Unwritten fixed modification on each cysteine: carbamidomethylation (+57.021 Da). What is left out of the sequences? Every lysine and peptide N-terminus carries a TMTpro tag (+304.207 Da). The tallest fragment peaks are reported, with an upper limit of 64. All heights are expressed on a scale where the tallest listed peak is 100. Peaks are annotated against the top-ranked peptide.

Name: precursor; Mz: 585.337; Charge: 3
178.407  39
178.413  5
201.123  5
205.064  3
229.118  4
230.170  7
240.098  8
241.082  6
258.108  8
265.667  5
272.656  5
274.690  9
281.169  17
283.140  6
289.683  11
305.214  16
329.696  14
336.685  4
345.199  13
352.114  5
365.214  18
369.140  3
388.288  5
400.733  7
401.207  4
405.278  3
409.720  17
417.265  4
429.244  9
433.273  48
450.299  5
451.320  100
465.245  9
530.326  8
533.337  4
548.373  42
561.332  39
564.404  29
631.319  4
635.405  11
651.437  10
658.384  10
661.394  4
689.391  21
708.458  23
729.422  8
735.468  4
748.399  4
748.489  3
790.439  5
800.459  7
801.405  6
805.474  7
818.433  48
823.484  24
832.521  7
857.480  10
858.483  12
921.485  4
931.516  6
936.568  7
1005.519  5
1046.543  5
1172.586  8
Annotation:
| m/z | ion |
|---|---|
| 201.123 | int SL |
| 229.118 | int LD |
| 240.098 | int QE-H2O |
| 258.108 | int QE |
| 305.214 | cleaved tag |
| 405.278 | a1 |
| 433.273 | b1 |
| 451.320 | y1 |
| 533.337 | a2 |
| 561.332 | b2 |
| 564.404 | y2 |
| 651.437 | y3 |
| 661.394 | a3 |
| 689.391 | b3 |
| 708.458 | y4 |
| 790.439 | a4 |
| 801.405 | b4-NH3 |
| 805.474 | y5-H2O |
| 818.433 | b4 |
| 823.484 | y5 |
| 931.516 | b5 |
| 936.568 | y6 |
| 1046.543 | b6 |
| 1172.586 | b8-H2O |
Hits:
1) QQQELDGSLK [99%]
Modifications: only the fixed ones | Explained intensity: 54% | Bond coverage: 9 of 9 | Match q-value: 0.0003 | From protein: STE20-like serine/threonine-protein kinase (SLK, Q9H2G2) | Residues: 967-976 | Taxon: Homo sapiens | Neutral mass: 1752.989 Da

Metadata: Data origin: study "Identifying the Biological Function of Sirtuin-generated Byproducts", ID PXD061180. Sample: Homo sapiens. Sample details: strain: HCT116; material: cell lysate; extract: soluble fraction after 48-58 °C heat gradient; multiplexed treatments: water control, O-acetyl-ADP-ribose, ADP-ribose, nicotinamide, NAD, AMP (1 mM each). Cleaved with trypsin. Instrument and fragmentation method: Orbitrap Fusion Lumos, HCD.